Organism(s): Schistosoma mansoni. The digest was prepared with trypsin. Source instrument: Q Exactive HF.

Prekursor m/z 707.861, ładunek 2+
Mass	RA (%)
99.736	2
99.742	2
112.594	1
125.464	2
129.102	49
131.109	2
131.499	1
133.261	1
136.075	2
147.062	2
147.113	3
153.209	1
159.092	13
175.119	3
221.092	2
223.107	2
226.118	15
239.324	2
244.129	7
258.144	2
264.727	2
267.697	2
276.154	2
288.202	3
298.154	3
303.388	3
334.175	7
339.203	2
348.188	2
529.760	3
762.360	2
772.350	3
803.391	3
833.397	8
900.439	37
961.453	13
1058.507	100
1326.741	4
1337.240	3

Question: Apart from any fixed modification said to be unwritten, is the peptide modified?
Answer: None to report.

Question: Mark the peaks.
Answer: 175.119 -> y_1, 226.118 -> internal-PGA, 244.129 -> internal-DK, 288.202 -> y_2, 339.203 -> b_3-H2O, 529.760 -> y_10++, 762.360 -> y_6, 833.397 -> y_7, 961.453 -> y_9, 1058.507 -> y_10

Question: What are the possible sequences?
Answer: IDKPGAASEEELR
How sure: high

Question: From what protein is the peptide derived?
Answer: small monomeric GTPase (G4V709), residues 136 to 148.